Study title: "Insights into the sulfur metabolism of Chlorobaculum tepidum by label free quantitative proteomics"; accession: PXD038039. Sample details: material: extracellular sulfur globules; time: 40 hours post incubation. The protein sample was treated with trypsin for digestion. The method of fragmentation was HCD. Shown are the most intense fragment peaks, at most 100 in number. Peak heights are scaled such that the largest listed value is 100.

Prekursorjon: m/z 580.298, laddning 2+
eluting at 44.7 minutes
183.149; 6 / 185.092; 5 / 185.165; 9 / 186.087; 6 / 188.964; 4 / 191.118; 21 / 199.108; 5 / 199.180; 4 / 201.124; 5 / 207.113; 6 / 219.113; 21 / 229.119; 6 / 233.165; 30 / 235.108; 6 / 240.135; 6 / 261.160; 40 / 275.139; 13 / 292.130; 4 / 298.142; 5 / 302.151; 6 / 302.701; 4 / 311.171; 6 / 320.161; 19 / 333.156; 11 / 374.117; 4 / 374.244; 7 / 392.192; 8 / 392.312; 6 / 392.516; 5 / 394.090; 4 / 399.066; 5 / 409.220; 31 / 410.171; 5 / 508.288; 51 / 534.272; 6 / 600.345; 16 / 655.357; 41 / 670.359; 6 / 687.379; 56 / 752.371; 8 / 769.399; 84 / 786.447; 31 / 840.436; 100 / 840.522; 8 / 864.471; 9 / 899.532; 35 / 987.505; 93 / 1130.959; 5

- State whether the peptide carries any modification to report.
  None.

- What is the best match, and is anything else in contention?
  TAFANFVSFR (prob. 99%)

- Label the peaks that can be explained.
  186.087 = int(AN), 191.118 = int(AF-CO), 207.113 = int(SF-CO), 219.113 = int(AF), 235.108 = int(SF), 302.151 = b3-H2O, 320.161 = b3, 333.156 = int(FAN), 392.192 = y3-NH3, 409.220 = y3, 508.288 = y4, 655.357 = y5, 752.371 = y6-NH3, 769.399 = y6, 840.436 = y7, 987.505 = y8

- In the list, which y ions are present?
  y3, y4, y5, y6, y7 and y8.

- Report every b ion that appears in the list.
  b3.

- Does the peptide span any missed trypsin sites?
  No, none.

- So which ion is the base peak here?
  The signal at m/z 840.436 is annotated y7: the last 7 residues (ANFVSFR), charge 1+.